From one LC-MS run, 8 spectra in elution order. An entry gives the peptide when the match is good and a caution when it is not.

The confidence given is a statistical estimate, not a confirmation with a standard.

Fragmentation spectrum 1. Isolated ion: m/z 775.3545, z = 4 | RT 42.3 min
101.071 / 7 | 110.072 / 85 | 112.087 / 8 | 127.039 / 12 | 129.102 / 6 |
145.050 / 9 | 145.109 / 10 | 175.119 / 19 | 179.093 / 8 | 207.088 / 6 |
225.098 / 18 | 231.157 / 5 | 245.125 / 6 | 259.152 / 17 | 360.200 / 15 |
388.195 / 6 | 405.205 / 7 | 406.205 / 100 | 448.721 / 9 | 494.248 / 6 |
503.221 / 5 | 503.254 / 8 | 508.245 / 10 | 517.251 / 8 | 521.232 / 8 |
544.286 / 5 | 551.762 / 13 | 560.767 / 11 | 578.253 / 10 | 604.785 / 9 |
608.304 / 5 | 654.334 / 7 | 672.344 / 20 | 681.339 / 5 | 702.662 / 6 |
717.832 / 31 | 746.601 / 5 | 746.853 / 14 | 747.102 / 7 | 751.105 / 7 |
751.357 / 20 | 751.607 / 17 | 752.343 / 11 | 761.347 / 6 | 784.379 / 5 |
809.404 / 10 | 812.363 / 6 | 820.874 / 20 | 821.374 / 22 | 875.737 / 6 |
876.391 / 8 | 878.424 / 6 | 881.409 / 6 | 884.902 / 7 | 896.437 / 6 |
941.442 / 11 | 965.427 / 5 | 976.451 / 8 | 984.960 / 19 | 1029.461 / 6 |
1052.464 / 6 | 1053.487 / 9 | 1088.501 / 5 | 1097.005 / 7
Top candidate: [+144.1021]-NTPSQHSHSIQHS[+79.9663]PERSGSGSVGNGSSR
Probability correct: 55%
Could also be: [+144.1021]-NTPSQHSHS[+79.9663]IQHSPERSGSGSVGNGSSR 20%
The peaks do not settle the modification site.
Fragment annotation for the first candidate: {"101.071": "imm(Q)", "110.072": "imm(H)", "112.087": "imm(R-NH3)", "145.109": "cleaved tag", "175.119": "y1", "207.088": "int. HS-H2O", "225.098": "int. HS", "231.157": "a1", "245.125": "y2-NH3", "259.152": "b1", "360.200": "b2", "388.195": "y4-H2O", "405.205": "b6++", "406.205": "y4", "448.721": "b7++", "503.221": "y5-NH3", "508.245": "b8-H2O++", "517.251": "b8++", "544.286": "b4", "551.762": "b9-H2O++", "560.767": "b9++", "608.304": "b10-H2O++", "654.334": "b5-H2O", "672.344": "b5", "681.339": "b11++", "784.379": "b13-H3PO4++", "809.404": "b6", "878.424": "b7-H2O", "896.437": "b7"}

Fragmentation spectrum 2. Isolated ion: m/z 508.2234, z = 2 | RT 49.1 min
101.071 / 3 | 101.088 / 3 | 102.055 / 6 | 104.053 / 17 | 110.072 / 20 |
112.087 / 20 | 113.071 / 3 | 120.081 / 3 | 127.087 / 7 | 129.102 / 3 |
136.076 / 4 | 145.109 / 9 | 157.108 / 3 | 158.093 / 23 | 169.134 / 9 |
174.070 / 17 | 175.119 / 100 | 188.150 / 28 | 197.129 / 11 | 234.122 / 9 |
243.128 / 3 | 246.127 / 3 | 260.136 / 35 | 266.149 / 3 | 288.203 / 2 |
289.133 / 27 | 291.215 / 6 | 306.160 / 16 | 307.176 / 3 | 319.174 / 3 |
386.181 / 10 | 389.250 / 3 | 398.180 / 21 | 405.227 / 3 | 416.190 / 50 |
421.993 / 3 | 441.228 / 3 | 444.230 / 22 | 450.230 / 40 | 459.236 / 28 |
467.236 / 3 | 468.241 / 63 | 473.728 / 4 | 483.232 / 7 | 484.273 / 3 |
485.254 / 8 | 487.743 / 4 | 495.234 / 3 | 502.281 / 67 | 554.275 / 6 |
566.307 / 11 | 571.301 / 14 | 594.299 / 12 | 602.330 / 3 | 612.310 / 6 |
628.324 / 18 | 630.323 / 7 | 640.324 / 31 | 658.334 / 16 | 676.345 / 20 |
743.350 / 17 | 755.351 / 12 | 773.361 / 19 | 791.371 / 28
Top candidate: [+144.1021]-DSS[+79.9663]PVMR
Probability correct: 98%
Elemental formula: C35[13C]3H67N11[15N]O16PS
Theoretical neutral mass: 1014.4327 Da
Precursor error: -0.5 ppm
Cleavages seen: 5 of 6
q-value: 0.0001
From protein: Retinoblastoma-like protein 2 (Rbl2, Q64700)
Protein positions: 958-964
Species: Mus musculus
Fragment annotation: {"104.053": "imm(M)", "112.087": "imm(R-NH3)", "145.109": "cleaved tag", "157.108": "y1-H2O", "158.093": "y1-NH3", "169.134": "int. PV-CO", "175.119": "y1", "197.129": "int. PV", "243.128": "y4-NH3++", "260.136": "b1", "289.133": "y2-NH3", "306.160": "y2", "319.174": "a2", "405.227": "y3", "416.190": "b3-H3PO4", "459.236": "p-H3PO4++", "484.273": "y4-H2O", "485.254": "y4-NH3", "502.281": "y4", "571.301": "y5-H3PO4", "612.310": "b5-H3PO4", "658.334": "y6-H3PO4", "743.350": "b6-H3PO4"}

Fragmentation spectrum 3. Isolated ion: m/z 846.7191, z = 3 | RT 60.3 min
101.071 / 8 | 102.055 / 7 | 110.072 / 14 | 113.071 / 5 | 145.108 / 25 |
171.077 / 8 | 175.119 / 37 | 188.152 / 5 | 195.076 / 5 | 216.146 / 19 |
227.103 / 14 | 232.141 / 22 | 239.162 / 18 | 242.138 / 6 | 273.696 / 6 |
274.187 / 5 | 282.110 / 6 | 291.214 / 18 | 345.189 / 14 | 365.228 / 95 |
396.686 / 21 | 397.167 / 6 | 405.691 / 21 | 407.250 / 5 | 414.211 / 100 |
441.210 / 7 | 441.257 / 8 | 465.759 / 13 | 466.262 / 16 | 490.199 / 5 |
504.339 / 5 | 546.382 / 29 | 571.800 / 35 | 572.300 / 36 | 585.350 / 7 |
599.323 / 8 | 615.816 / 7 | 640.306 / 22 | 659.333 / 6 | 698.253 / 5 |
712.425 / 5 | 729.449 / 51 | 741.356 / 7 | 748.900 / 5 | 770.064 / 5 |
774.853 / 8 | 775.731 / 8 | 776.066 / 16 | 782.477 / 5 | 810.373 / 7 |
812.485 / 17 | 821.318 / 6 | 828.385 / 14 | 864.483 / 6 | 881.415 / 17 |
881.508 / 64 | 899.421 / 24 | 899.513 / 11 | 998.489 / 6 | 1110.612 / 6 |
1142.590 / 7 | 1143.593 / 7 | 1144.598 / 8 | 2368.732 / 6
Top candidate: [+144.1021]-AES[+79.9663]PETSAVESTQST[+79.9663]PQK[+144.1021]GR
Probability correct: 95%
Elemental formula: C92[13C]6H166N28[15N]2O44P2
Theoretical neutral mass: 2537.1291 Da
Precursor error: +2.5 ppm
Cleavages seen: 6 of 19
From protein: Sister chromatid cohesion protein PDS5 homolog B (Pds5b, Q4VA53)
Protein positions: 1354-1373
Species: Mus musculus
Fragment annotation: {"101.071": "imm(Q)", "102.055": "imm(E)", "145.108": "cleaved tag", "175.119": "y1", "188.152": "a1", "216.146": "b1", "227.103": "int. PE", "232.141": "y2", "345.189": "b2", "365.228": "y5++", "414.211": "b3-H3PO4", "504.339": "y3", "640.306": "b5-H3PO4", "712.425": "y5-NH3", "729.449": "y5", "741.356": "b6-H3PO4", "812.485": "y6-H3PO4", "821.318": "b6-H2O", "828.385": "b7-H3PO4", "899.421": "b8-H3PO4", "899.513": "y7-H3PO4", "998.489": "b9-H3PO4"}

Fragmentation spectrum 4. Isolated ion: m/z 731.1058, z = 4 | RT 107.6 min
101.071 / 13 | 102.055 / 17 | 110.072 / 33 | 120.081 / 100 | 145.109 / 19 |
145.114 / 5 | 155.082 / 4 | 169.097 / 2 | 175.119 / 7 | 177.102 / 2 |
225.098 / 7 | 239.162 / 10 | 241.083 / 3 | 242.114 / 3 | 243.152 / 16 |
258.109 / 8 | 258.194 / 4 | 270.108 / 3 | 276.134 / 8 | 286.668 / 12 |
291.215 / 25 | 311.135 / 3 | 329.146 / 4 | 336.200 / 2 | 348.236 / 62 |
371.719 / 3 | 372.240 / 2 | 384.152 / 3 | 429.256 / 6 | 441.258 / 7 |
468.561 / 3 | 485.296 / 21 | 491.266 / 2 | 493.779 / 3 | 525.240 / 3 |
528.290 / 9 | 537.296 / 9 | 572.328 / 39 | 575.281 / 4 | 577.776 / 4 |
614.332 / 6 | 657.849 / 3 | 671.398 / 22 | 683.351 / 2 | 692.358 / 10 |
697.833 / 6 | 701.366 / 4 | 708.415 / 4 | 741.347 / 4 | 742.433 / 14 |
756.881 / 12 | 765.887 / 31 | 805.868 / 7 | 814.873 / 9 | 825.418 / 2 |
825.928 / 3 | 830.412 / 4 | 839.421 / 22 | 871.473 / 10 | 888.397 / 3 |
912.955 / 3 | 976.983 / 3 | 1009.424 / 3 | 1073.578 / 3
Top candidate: [+144.1021]-INS[+79.9663]SGK[+144.1021]ESPGSSEFFQEAVSHGK[+144.1021]
Probability correct: 85%
Could also be: [+144.1021]-INSS[+79.9663]GK[+144.1021]ESPGSSEFFQEAVSHGK[+144.1021] 10%
The peaks do not settle the modification site.
Elemental formula: C115[13C]9H194N32[15N]3O44P
Theoretical neutral mass: 2920.3970 Da
Precursor error: -1.0 ppm
Cleavages seen: 11 of 22
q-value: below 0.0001
From protein: Mesoderm induction early response protein 1 (Mier1, Q5UAK0)
Protein positions: 480-502
Species: Mus musculus
Fragment annotation for the first candidate: {"101.071": "imm(Q)", "102.055": "imm(E)", "110.072": "imm(H)", "120.081": "imm(F)", "145.109": "cleaved tag", "155.082": "int. PG", "225.098": "int. SH", "242.114": "int. SPG", "243.152": "y3++", "258.109": "int. QE", "258.194": "b1", "276.134": "int. FQ", "286.668": "y4++", "291.215": "y1", "311.135": "int. QEA-H2O", "329.146": "int. QEA", "336.200": "y5++", "348.236": "y2", "371.719": "y6++", "372.240": "b2", "429.256": "b6-H3PO4++", "441.258": "b3-H3PO4", "485.296": "y3", "491.266": "y8-H2O++", "493.779": "b7-H3PO4++", "528.290": "b4-H3PO4", "537.296": "b8-H3PO4++", "572.328": "y4", "577.776": "b8-NH3++", "614.332": "b10-H3PO4++", "657.849": "b11-H3PO4++", "671.398": "y5", "697.833": "b11-H2O++", "701.366": "b12-H3PO4++", "741.347": "b12-H2O++", "742.433": "y6", "765.887": "b13-H3PO4++", "805.868": "b13-H2O++", "814.873": "b13++", "839.421": "b14-H3PO4++", "871.473": "y7", "888.397": "b14++", "912.955": "b15-H3PO4++", "976.983": "b16-H3PO4++", "1073.578": "b8-H3PO4"}

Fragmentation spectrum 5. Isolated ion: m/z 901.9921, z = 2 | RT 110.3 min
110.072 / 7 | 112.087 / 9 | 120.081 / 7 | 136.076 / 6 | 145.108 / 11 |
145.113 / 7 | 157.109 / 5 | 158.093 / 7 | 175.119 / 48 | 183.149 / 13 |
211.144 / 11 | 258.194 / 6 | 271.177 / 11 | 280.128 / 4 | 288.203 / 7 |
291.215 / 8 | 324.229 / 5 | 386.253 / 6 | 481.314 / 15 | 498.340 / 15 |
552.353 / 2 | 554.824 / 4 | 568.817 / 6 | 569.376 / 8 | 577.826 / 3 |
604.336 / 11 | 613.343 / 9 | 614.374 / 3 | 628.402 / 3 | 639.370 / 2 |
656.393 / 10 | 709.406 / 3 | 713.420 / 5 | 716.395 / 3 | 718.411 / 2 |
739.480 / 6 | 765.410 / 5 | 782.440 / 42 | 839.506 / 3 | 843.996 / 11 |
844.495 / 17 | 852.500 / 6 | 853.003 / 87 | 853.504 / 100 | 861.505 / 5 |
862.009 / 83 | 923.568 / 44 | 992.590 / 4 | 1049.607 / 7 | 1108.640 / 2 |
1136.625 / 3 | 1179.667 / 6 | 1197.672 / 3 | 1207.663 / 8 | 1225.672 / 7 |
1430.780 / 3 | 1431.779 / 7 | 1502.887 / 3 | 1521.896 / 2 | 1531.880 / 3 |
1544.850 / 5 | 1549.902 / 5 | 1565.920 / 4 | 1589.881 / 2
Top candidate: [+144.1021]-IQGGRGS[+79.9663]PSGLAPILR
Probability correct: 99%
Elemental formula: C72[13C]3H132N24[15N]O24P
Theoretical neutral mass: 1801.9686 Da
Precursor error: +0.6 ppm
Cleavages seen: 10 of 15
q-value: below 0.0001
From protein: Anion exchange protein 3 (Slc4a3, P16283)
Protein positions: 290-305
Species: Mus musculus
Fragment annotation: {"112.087": "imm(R-NH3)", "145.108": "cleaved tag", "157.109": "y1-H2O", "158.093": "y1-NH3", "175.119": "y1", "183.149": "int. PI-CO", "211.144": "int. PI", "258.194": "b1", "271.177": "y2-NH3", "288.203": "y2", "324.229": "int. PIL", "386.253": "b2", "481.314": "y4-NH3", "498.340": "y4", "552.353": "y5-NH3", "568.817": "b11-H3PO4++", "569.376": "y5", "604.336": "b12-H3PO4++", "628.402": "a5", "639.370": "b5-NH3", "656.393": "b5", "709.406": "b14-H3PO4++", "713.420": "b6", "739.480": "y7", "782.440": "b7-H3PO4", "853.003": "p-H3PO4++", "853.504": "p-H3PO4++ M+1", "923.568": "y9", "992.590": "y10-H3PO4", "1049.607": "y11-H3PO4", "1136.625": "b11-H3PO4", "1207.663": "b12-H3PO4"}

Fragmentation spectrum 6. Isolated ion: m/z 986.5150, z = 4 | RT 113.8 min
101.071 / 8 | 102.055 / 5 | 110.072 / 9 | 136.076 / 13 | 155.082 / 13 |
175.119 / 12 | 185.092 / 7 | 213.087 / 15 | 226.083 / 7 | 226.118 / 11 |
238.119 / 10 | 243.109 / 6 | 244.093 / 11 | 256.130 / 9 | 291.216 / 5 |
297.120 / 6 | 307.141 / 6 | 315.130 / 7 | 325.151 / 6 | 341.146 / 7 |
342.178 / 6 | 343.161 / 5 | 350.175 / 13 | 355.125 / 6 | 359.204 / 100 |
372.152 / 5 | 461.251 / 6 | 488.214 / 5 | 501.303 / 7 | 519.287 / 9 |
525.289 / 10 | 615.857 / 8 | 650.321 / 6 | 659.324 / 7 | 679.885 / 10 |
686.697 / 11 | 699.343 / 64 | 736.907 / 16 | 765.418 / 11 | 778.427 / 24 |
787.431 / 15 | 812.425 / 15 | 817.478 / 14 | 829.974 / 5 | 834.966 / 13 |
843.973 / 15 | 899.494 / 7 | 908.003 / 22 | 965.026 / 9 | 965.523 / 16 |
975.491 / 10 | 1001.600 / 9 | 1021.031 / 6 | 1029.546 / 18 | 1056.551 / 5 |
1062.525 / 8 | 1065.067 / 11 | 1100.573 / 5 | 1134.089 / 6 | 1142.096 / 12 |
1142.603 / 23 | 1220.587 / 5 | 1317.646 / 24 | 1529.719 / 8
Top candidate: [+144.1021]-K[+144.1021]REDAITQQNTIQNEAATLPDPGTSYLPQDPSR
Probability correct: 90%
Elemental formula: C162[13C]6H272N48[15N]2O59
Theoretical neutral mass: 3941.9963 Da
Precursor error: +8.8 ppm
Cleavages seen: 21 of 32
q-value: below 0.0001
From protein: PRKC apoptosis WT1 regulator protein (Pawr, Q925B0)
Protein positions: 181-213
Species: Mus musculus
Fragment annotation: {"101.071": "imm(Q)", "102.055": "imm(E)", "136.076": "imm(Y)", "155.082": "int. PG", "175.119": "y1", "185.092": "int. PS", "213.087": "int. PD", "226.083": "int. NE-H2O", "226.118": "int. PQ", "238.119": "int. PGT-H2O", "243.109": "int. QN", "244.093": "int. NE", "256.130": "int. PGT", "297.120": "int. NEA-H2O", "315.130": "int. NEA", "341.146": "int. PQD", "342.178": "y3-NH3", "343.161": "int. PGTS", "350.175": "y6++", "359.204": "y3", "372.152": "int. QNE", "501.303": "b6++", "525.289": "b11+++", "615.857": "b8++", "650.321": "y12-H2O++", "659.324": "y12++", "679.885": "b9++", "686.697": "b15+++", "699.343": "y6", "736.907": "b10++", "778.427": "b11-H2O++", "787.431": "b11++", "812.425": "y7", "817.478": "b4", "834.966": "b12-H2O++", "843.973": "b12++", "899.494": "b13-NH3++", "908.003": "b13++", "965.026": "b14++", "965.523": "b14++ M+1", "975.491": "y8", "1001.600": "b6", "1021.031": "b15-NH3++", "1029.546": "b15++", "1056.551": "b16-NH3++", "1062.525": "y9", "1065.067": "b16++", "1100.573": "b17++", "1142.096": "b18-H2O++", "1142.603": "b18-NH3++", "1220.587": "y11", "1317.646": "y12", "1529.719": "y14"}

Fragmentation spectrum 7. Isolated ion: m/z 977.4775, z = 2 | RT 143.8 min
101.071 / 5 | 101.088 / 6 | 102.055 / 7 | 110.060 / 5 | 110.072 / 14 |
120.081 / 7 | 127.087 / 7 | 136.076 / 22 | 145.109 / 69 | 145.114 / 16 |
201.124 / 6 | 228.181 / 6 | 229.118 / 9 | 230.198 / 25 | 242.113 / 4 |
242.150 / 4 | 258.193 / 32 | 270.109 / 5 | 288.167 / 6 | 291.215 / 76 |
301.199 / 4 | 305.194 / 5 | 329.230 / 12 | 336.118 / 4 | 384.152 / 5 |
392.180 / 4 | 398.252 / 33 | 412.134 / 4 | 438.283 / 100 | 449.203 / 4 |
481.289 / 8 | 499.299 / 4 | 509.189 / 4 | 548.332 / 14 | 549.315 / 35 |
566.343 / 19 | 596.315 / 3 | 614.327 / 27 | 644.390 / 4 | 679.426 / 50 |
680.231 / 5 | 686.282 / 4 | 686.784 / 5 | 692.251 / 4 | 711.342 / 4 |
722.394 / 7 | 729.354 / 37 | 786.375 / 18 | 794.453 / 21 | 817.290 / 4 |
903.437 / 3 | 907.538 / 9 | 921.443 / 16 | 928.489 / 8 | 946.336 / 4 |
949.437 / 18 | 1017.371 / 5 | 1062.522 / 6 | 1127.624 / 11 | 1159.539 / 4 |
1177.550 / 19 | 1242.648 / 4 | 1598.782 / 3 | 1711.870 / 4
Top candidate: [+144.1021]-LAS[+79.9663]TDDGYIDLQFK[+144.1021]
Probability correct: 90%
Could also be: [+144.1021]-LAST[+79.9663]DDGYIDLQFK[+144.1021] 10%
The peaks do not settle the modification site.
Elemental formula: C79[13C]6H133N18[15N]2O30P
Theoretical neutral mass: 1952.9376 Da
Precursor error: +1.5 ppm
Cleavages seen: 10 of 13
From protein: Transmembrane protein 230 (Tmem230, Q8CIB6)
Protein positions: 22-35
Species: Mus musculus
Fragment annotation for the first candidate: {"101.071": "imm(Q)", "120.081": "imm(F)", "136.076": "imm(Y)", "145.109": "cleaved tag", "201.124": "int. ID-CO", "229.118": "int. ID", "230.198": "a1", "242.150": "int. LQ", "258.193": "b1", "291.215": "y1", "329.230": "b2", "336.118": "int. DGY", "392.180": "int. YID", "398.252": "b3-H3PO4", "438.283": "y2", "449.203": "int. DGYI", "499.299": "b4-H3PO4", "548.332": "y3-H2O", "549.315": "y3-NH3", "566.343": "y3", "614.327": "b5-H3PO4", "679.426": "y4", "729.354": "b6-H3PO4", "786.375": "b7-H3PO4", "794.453": "y5", "907.538": "y6", "928.489": "p-H3PO4++", "949.437": "b8-H3PO4", "1062.522": "b9-H3PO4", "1127.624": "y8", "1177.550": "b10-H3PO4", "1242.648": "y9", "1598.782": "y13-H3PO4"}

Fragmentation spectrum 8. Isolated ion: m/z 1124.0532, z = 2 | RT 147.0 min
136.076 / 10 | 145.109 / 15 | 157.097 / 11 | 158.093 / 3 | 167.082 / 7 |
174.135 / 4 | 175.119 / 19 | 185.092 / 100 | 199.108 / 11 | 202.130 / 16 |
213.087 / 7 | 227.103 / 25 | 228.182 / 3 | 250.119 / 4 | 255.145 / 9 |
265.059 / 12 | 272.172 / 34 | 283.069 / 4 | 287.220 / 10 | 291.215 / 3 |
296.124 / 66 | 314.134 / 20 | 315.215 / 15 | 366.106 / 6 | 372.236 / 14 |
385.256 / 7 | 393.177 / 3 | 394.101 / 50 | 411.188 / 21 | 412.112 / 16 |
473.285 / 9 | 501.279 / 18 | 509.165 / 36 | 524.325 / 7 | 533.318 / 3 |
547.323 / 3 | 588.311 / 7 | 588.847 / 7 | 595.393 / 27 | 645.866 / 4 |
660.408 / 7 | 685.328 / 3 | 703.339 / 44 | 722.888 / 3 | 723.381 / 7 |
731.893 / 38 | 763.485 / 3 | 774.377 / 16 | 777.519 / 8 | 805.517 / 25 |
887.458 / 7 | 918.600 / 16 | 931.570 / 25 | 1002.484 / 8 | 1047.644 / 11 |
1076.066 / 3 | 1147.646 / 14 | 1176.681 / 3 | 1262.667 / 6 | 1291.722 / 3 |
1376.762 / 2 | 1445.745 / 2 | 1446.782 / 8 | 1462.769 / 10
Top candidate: [+144.1021]-GLGESDALDSEPAVS[+79.9663]PLLPR
Probability correct: 99%
Elemental formula: C91[13C]3H156N24[15N]O36P
Theoretical neutral mass: 2246.0953 Da
Precursor error: -1.6 ppm
Cleavages seen: 13 of 19
From protein: Tyrosine-protein kinase ABL1 (Abl1, P00520)
Protein positions: 555-574
Species: Mus musculus
Fragment annotation: {"145.109": "cleaved tag", "158.093": "y1-NH3", "174.135": "a1", "175.119": "y1", "202.130": "b1", "255.145": "y2-NH3", "272.172": "y2", "287.220": "a2", "296.124": "int. SEP-H2O", "314.134": "int. SEP", "315.215": "b2", "372.236": "b3", "385.256": "y3", "473.285": "a4", "501.279": "b4", "588.311": "b5", "595.393": "y5", "685.328": "b6-H2O", "703.339": "b6", "763.485": "y7-H3PO4", "774.377": "b7", "887.458": "b8", "931.570": "y9-H3PO4", "1002.484": "b9", "1147.646": "y11-H3PO4", "1262.667": "y12-H3PO4"}

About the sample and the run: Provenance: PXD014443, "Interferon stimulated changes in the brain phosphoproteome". Source organism: Mus musculus. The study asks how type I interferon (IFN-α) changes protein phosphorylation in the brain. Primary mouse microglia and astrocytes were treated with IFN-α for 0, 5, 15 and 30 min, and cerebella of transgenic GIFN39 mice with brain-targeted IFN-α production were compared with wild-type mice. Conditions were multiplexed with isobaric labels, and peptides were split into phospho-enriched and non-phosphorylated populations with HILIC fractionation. The sample: material: primary astrocytes; extract: singly phosphorylated peptides; fraction: 2. The peptides result from digestion with trypsin. Which instrument? Q Exactive.